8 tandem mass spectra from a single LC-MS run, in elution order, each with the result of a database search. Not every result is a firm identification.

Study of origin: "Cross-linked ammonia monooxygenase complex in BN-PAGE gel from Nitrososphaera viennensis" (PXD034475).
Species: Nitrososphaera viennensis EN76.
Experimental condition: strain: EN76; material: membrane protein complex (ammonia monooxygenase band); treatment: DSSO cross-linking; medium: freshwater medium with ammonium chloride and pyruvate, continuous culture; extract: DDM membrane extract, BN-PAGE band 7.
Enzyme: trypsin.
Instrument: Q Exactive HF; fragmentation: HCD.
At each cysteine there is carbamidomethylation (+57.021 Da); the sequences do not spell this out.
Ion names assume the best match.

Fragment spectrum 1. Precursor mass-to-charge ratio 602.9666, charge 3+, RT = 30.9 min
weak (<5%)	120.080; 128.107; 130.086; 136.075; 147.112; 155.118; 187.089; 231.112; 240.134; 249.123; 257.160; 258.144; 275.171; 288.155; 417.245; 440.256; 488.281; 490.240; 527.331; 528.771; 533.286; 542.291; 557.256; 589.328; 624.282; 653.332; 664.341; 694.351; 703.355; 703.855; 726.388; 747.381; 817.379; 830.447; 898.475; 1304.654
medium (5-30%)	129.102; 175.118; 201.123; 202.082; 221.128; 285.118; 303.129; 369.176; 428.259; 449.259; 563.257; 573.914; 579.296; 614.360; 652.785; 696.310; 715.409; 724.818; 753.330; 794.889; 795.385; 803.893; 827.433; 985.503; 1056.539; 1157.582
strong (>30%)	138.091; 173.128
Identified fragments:
147.112 → y1 +K
275.171 → y2 +Q
138.091 → y2 2+
488.281 → y4 +NV
589.328 → y5 +T
726.388 → y6 +H
827.433 → y7 +T
898.475 → y8 +A
985.503 → y9 +S
1056.539 → y10 +A
528.771 → y10 2+
1157.582 → y11 +T
579.296 → y11 2+
1304.654 → y12 +F
703.355 → y13 2+ +T
803.893 → y15 2+ +SN
201.123 → b2 +TV
288.155 → b3 +S
129.102 → y1-H2O
130.086 → y1-NH3
257.160 → y2-H2O
258.144 → y2-NH3
694.351 → y13-H2O 2+
794.889 → y15-H2O 2+
795.385 → y15-NH3 2+
173.128 → a2
202.082 → int. SN
221.128 → int. TF-CO
231.112 → int. TF-H2O
249.123 → int. TF
285.118 → int. SNT-H2O
303.129 → int. SNT
120.080 → immonium F
703.855 → y13 2+ 13C
ID: TVSNTFTASATHTNVQK - 99%

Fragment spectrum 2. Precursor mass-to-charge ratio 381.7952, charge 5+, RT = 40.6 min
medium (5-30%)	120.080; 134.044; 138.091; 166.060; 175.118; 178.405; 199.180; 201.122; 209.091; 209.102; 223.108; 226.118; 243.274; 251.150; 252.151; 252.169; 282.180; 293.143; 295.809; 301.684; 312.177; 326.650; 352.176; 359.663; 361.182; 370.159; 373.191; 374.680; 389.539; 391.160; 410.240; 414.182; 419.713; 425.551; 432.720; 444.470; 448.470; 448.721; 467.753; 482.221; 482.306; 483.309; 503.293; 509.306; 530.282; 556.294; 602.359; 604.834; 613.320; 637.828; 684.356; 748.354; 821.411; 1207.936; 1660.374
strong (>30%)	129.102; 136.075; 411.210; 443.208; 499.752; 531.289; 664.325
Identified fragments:
175.118 → y1 +R
312.177 → y2 +H
530.282 → y4 +AF
748.354 → y6 +AM(ox)
374.680 → y6 2+
443.208 → y7 2+ +H
295.809 → y7 3+
499.752 → y8 2+ +I
556.294 → y9 2+ +I
637.828 → y10 2+ +Y
425.551 → y10 3+
613.320 → y5-CH4SO
684.356 → y6-CH4SO
821.411 → y7-CH4SO
411.210 → y7-CH4SO 2+
467.753 → y8-CH4SO 2+
201.122 → a2
120.080 → immonium F
136.075 → immonium Y
531.289 → y4 13C
ID: LDKEGSYIIHAM(ox)AFHR as its M+1 isotope - 99%

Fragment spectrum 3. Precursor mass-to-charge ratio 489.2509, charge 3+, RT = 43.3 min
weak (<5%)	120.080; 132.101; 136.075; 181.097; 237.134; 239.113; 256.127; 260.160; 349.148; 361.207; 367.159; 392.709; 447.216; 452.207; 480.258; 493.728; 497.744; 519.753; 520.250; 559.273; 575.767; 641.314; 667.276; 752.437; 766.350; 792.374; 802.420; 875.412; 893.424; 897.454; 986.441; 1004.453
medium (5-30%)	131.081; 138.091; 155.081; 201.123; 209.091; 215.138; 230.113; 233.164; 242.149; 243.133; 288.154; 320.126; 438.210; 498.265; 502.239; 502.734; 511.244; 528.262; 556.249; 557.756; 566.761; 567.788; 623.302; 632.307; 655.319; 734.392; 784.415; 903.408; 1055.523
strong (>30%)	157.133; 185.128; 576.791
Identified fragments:
132.101 → y1 +L
260.160 → y2 +Q
361.207 → y3 +T
498.265 → y4 +H
734.392 → y6 +HV
897.454 → y7 +Y
1055.523 → y9 +GT
528.262 → y9 2+
576.791 → y10 2+ +P
641.314 → y11 2+ +E
185.128 → b2 +AL
242.149 → y2-H2O
243.133 → y2-NH3
480.258 → y4-H2O
519.753 → y9-NH3 2+
567.788 → y10-H2O 2+
632.307 → y11-H2O 2+
157.133 → a2
155.081 → int. PG
230.113 → int. TQ
237.134 → int. HV
239.113 → int. HT
256.127 → int. PGT
556.249 → int. PGTYH
655.319 → int. PGTYHV
136.075 → immonium Y
ID: ALEPGTYHVHTQL - 99%

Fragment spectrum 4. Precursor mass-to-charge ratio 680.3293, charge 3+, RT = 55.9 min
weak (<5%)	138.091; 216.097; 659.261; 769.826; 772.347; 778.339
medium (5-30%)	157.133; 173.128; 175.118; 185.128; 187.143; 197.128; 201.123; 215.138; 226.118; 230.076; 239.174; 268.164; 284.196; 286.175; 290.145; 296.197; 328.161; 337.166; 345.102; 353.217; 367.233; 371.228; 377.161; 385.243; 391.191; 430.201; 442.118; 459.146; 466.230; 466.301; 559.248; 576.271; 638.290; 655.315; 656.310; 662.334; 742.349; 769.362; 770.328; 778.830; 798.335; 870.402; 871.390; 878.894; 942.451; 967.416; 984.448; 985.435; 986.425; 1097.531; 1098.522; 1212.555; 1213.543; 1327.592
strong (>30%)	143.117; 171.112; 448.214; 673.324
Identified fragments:
175.118 → y1 +R
290.145 → y2 +D
391.191 → y3 +T
448.214 → y4 +G
576.271 → y5 +Q
673.324 → y6 +P
337.166 → y6 2+
870.402 → y8 +T(-h2o)N
984.448 → y9 +N
1097.531 → y10 +L
1212.555 → y11 +D
778.339 → y14 2+ +NDN
171.112 → b2 +VA
284.196 → b3 +I
385.243 → b4 +T
942.451 → b9
430.201 → y4-H2O
216.097 → y4-NH3 2+
559.248 → y5-NH3
655.315 → y6-H2O
328.161 → y6-H2O 2+
769.362 → y7-H2O
967.416 → y9-NH3
769.826 → y14-NH3 2+
367.233 → b4-H2O
466.301 → b5-H2O
143.117 → a2
157.133 → int. AI-CO
173.128 → int. TV-CO
185.128 → int. AI
187.143 → int. IT-CO
197.128 → int. IT-H2O
201.123 → int. TV
215.138 → int. IT
226.118 → int. PQ
230.076 → int. ND
268.164 → int. AIT-H2O
286.175 → int. AIT
345.102 → int. DND
459.146 → int. NDND
770.328 → y14-NH3 2+ 13C
ID: VAITVNDNDLNT(-h2o)NPQGTDR - 80%; anything else - 20%

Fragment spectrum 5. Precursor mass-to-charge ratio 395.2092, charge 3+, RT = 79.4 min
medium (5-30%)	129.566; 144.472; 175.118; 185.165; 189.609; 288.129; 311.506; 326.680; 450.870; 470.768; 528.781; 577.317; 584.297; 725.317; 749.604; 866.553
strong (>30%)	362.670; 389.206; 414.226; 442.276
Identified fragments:
175.118 → y1 +R
442.276 → y4 +PAV
414.226 → y7 2+ +NRD
470.768 → y8 2+ +L
725.317 → b6-NH3
362.670 → b6-H2O 2+
389.206 → prec-H2O 3+
ID: QDLNRDPAVR - 90%

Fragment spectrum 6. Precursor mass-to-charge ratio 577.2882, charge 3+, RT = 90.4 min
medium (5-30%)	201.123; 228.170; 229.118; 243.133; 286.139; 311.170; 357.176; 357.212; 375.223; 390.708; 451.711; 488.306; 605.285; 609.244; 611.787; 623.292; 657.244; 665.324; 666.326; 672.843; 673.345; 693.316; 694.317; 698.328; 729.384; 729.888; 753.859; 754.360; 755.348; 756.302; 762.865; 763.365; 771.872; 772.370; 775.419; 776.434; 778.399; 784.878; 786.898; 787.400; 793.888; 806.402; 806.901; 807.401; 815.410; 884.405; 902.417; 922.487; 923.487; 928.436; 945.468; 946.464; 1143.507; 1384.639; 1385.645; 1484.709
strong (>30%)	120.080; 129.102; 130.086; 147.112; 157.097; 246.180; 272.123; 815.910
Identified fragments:
147.112 → y1 +K
246.180 → y2 +V
375.223 → y3 +E
488.306 → y4 +I
946.464 → y8
673.345 → y12 2+
729.888 → y13 2+ +L
787.400 → y14 2+ +D
815.910 → y15 2+ +G
157.097 → b2 +VG
272.123 → b3 +D
1484.709 → b14
130.086 → y1-NH3
228.170 → y2-H2O
357.212 → y3-H2O
623.292 → y5-H2O
928.436 → y8-H2O
778.399 → y14-H2O 2+
806.901 → y15-H2O 2+
807.401 → y15-NH3 2+
129.102 → a2
201.123 → int. DL-CO
229.118 → int. DL
357.176 → int. GDLA
120.080 → immonium F
ID: VGDLANTIFGTEIEVK + an aluminium ion in place of three protons (+23.958 Da) (site open) - 90%

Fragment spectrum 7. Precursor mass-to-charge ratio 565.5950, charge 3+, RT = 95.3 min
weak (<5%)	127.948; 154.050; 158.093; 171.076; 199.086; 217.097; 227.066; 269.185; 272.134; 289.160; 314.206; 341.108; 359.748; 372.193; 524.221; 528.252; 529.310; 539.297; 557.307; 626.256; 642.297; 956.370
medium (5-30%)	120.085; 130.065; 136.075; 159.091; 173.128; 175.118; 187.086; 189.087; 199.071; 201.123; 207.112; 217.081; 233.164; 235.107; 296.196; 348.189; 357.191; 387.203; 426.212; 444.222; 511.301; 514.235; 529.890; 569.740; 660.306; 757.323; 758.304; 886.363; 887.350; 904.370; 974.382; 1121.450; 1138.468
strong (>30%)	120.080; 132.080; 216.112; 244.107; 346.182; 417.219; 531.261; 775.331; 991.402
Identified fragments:
175.118 → y1 +R
289.160 → y2 +N
346.182 → y3 +G
417.219 → y4 +A
531.261 → y5 +N
660.306 → y6 +E
775.331 → y7 +S(fo)
904.370 → y8 +E
991.402 → y9 +S
1138.468 → y10 +F
569.740 → y10 2+
244.107 → b2 +GW
357.191 → b3 +L
444.222 → b4 +S
557.307 → b5 +L
158.093 → y1-NH3
272.134 → y2-NH3
514.235 → y5-NH3
642.297 → y6-H2O
757.323 → y7-H2O
758.304 → y7-NH3
886.363 → y8-H2O
887.350 → y8-NH3
974.382 → y9-NH3
1121.450 → y10-NH3
426.212 → b4-H2O
539.297 → b5-H2O
216.112 → a2
529.310 → a5
173.128 → int. LS-CO
189.087 → int. SE-CO
199.071 → int. SE-H2O
201.123 → int. LS
207.112 → int. FS-CO
217.081 → int. SE
217.097 → int. FS-H2O
235.107 → int. FS
296.196 → int. LSL-H2O
314.206 → int. LSL
348.189 → int. SLF
387.203 → int. WLS
120.080 → immonium F
159.091 → immonium W
ID: GWLSLFSES(fo)ENAGNR - 90%

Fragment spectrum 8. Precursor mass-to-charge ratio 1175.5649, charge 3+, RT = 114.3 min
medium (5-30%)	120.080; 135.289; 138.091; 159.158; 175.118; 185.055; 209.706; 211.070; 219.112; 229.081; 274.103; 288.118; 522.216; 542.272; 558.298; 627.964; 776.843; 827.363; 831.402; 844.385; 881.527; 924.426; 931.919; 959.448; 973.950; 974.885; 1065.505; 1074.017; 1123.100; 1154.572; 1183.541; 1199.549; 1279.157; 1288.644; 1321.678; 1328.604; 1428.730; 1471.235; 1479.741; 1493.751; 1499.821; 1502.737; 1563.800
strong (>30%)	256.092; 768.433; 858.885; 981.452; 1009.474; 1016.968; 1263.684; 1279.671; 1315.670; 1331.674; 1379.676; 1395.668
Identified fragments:
175.118 → y1 +R
1183.541 → y10
1379.676 → y12 +PV
1563.800 → y14 +AL
274.103 → b3 +DSA
522.216 → b5 +FT
827.363 → b8 +PAH
1328.604 → b11 +W(ox)WL
931.919 → b15 2+
981.452 → b16 2+ +V
1016.968 → b17 2+ +A
1315.670 → y12-CH4SO
185.055 → b2-H2O
256.092 → b3-H2O
120.080 → immonium F
ID: DSAFTPAHW(ox)WLYSHFVALPVGWGM(ox)VAIYDR - 15%; DSAFTPAHWW(ox)LYSHFVALPVGWGM(ox)VAIYDR - 15%; anything else - 70%